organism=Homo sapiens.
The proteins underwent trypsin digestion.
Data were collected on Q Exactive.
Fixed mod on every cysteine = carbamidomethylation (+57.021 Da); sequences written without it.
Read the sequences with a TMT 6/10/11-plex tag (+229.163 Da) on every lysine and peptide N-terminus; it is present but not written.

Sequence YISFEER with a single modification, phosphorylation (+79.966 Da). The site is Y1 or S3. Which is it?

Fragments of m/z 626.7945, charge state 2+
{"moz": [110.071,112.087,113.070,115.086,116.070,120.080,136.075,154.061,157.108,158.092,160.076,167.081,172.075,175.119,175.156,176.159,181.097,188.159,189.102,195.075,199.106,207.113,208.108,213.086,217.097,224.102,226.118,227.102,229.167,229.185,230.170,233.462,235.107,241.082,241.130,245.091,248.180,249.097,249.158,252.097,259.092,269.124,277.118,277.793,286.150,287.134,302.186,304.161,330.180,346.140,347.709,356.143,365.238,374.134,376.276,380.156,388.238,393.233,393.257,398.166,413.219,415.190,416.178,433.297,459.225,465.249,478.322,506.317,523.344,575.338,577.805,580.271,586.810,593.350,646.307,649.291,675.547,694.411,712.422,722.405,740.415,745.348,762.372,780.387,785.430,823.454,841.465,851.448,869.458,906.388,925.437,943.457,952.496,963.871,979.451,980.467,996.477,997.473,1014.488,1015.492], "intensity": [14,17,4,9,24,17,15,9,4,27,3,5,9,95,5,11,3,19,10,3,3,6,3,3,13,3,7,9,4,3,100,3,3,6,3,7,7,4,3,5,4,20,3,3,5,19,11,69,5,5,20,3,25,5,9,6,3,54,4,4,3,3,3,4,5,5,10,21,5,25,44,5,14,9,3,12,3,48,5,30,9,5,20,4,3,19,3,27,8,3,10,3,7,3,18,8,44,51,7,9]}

Supporting ion data: y5^2 at 374.134, b1 at 393.233 and b2 at 506.317. Fit: S3, not Y1. The modification is placed on S3, which gives YIS[+79.9663]FEER.

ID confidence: 0.99
Assignments: Imm-R-17 = 112.087, Imm-F = 120.080, Imm-Y = 136.075, y1-18 = 157.108, y1-17 = 158.092, y1 = 175.119, intact tag = 230.170, EE-18 internal = 241.082, EE internal = 259.092, FE internal = 277.118, y2-18 = 286.150, y2-17 = 287.134, y2 = 304.161, a1 = 365.238, y5^2 = 374.134, b1 = 393.233, y3-18 = 415.190, y3-17 = 416.178, a2 = 478.322, b2 = 506.317, b3-98 = 575.338, precursor-98^2 = 577.805, y4 = 580.271, y5-98 = 649.291, b4-98 = 722.405, y6-98 = 762.372, b5-98 = 851.448